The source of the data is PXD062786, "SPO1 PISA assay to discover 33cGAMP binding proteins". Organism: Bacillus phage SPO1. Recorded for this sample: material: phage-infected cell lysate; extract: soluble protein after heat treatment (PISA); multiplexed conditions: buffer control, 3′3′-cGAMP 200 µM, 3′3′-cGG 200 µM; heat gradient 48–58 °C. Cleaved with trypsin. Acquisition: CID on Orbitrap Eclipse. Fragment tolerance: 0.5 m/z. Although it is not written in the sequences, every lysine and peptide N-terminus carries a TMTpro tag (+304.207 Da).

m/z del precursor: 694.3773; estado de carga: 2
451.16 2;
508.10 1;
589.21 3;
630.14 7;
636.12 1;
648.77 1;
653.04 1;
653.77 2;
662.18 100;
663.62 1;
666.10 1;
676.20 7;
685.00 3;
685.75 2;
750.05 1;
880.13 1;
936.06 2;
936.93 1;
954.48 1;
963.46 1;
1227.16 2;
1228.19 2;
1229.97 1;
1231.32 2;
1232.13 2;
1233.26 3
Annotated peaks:
685.00 prec-H2O++
Assignment: M[+15.9949]GENGAGK (85%) / something else (15%)
Chemical formula: C45[13C]14H100N12[15N]4O19S | Theoretical neutral mass: 1386.7422 Da | Mass error: -1.6 ppm | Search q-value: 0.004 | Measured neutral mass: 1386.740 Da | Specificity: one end was not made by the enzyme | Residues the ladder does not order: M1-K8